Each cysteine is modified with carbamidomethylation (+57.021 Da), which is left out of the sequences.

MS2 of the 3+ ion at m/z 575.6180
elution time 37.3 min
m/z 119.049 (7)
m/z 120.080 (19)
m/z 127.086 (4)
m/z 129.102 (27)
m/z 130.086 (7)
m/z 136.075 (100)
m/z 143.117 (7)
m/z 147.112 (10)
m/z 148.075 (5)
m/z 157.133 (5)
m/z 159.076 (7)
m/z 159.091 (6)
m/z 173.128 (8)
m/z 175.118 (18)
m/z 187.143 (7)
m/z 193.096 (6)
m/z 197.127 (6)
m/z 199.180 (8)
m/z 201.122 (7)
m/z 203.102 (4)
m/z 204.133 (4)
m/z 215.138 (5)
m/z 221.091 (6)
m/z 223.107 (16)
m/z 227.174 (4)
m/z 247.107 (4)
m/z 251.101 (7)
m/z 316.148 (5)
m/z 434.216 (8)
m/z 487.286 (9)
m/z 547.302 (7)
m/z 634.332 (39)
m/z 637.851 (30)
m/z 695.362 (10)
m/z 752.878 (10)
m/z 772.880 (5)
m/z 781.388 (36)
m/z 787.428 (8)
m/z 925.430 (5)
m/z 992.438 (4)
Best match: YGDDLRGNTVSLCVR (firm, 99%)
Modified residues: only the fixed ones
Chemical formula: C71H117N23O25S
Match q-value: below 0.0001
Taxon: Phaeodactylum tricornutum
Residues the ladder does not order: L5-T9, C13-V14
Assigned peaks:
m/z 119.049 (7) "?"
m/z 120.080 (19) "?"
m/z 127.086 (4) "?"
m/z 129.102 (27) "?"
m/z 130.086 (7) "?"
m/z 136.075 (100) "imm Y"
m/z 143.117 (7) "?"
m/z 147.112 (10) "?"
m/z 148.075 (5) "?"
m/z 157.133 (5) "?"
m/z 159.076 (7) "?"
m/z 159.091 (6) "?"
m/z 173.128 (8) "internal TV-CO"
m/z 175.118 (18) "y_1"
m/z 187.143 (7) "?"
m/z 193.096 (6) "a_2"
m/z 197.127 (6) "?"
m/z 199.180 (8) "?"
m/z 201.122 (7) "internal TV"
m/z 203.102 (4) "?"
m/z 204.133 (4) "?"
m/z 215.138 (5) "?"
m/z 221.091 (6) "b_2"
m/z 223.107 (16) "?"
m/z 227.174 (4) "?"
m/z 247.107 (4) "?"
m/z 251.101 (7) "?"
m/z 316.148 (5) "?"
m/z 434.216 (8) "y_3"
m/z 487.286 (9) "?"
m/z 547.302 (7) "y_4"
m/z 634.332 (39) "y_5"
m/z 637.851 (30) "y_11²⁺"
m/z 695.362 (10) "y_12²⁺"
m/z 752.878 (10) "y_13²⁺"
m/z 772.880 (5) "y_14-NH3²⁺"
m/z 781.388 (36) "y_14²⁺"
m/z 787.428 (8) "?"
m/z 925.430 (5) "?"
m/z 992.438 (4) "b_9"

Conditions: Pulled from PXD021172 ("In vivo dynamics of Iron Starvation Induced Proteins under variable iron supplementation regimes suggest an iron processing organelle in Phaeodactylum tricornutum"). Taxonomy: Phaeodactylum tricornutum. Experimental condition: material: cells. The sample was digested using trypsin. Analysis was carried out on Q Exactive Plus.